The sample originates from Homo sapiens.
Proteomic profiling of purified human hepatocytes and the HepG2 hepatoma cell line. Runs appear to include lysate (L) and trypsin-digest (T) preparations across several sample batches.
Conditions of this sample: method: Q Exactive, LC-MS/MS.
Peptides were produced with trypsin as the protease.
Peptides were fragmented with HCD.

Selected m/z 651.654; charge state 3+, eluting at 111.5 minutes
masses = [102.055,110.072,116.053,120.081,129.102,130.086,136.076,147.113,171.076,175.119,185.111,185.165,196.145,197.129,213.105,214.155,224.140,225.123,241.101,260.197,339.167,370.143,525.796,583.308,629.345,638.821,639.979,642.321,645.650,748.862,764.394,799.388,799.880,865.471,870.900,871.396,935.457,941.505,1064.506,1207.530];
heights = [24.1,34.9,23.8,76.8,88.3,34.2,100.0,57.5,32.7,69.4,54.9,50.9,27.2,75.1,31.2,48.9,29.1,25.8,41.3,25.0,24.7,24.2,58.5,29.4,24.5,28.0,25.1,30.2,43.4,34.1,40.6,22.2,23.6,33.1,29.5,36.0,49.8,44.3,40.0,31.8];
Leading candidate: QLNTSDEN(+0.98)GKEELFSLK
Confidence: probable
Mods: deamidation on N8; Chemical formula: C83H133N21O33; Bonds covered: 7 of 16; Species: Homo sapiens; Observed mass: 1951.940 Da; Residues whose order the peaks leave open: Q1-N3, S5-E7, G9-K10, E11-S15
Fragment annotation:
* 147.113 = y1
* 260.197 = y2
* 865.471 = y7
* 525.796 = y9(2+)
* 583.308 = y10(2+)
* 748.862 = y13(2+)
* 799.388 = y14(2+)
* 129.102 = y1-H2O
* 130.086 = y1-NH3
* 638.821 = y11-H2O(2+)
* 224.140 = b2-H2O
* 225.123 = b2-NH3
* 339.167 = b3-NH3
* 214.155 = a2
* 645.650 = parent-H2O(3+)
* 102.055 = immonium E
* 120.081 = immonium F